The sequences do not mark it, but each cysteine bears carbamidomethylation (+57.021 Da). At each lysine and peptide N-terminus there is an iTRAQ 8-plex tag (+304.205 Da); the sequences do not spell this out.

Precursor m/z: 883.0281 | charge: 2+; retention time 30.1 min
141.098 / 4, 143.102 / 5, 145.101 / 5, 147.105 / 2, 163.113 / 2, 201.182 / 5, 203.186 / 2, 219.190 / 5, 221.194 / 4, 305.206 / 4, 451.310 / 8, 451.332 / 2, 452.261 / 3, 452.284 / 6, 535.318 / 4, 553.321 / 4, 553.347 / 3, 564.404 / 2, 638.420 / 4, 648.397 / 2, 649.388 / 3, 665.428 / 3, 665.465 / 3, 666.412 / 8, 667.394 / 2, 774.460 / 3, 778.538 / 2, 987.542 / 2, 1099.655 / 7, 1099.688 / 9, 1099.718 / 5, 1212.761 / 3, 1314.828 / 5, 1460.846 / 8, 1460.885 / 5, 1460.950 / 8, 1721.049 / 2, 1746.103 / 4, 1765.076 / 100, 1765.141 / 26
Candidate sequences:
- FTLPSHLTLK (99%)
Modifications: only the fixed ones; Theoretical neutral mass: 1764.0759 Da; Mass error: -19.4 ppm; Explained intensity: 54%; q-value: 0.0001
Matched peaks:
1765.076  prec
1099.688  y7
666.412  b3
451.310  y1
452.284  b1
535.318  b2-18
638.420  a3
553.321  b2
1212.761  y8
987.542  b6
778.538  y4
648.397  b3-18
564.404  y2

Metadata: Source species: Arachis hypogaea. Recorded for this sample: run type: fraction series; material: shell; extract: high-pH reversed-phase peptide fraction; itraq channels: mixed treatment conditions. The peptides result from digestion with trypsin. What were the spectra measured on? TripleTOF 5600.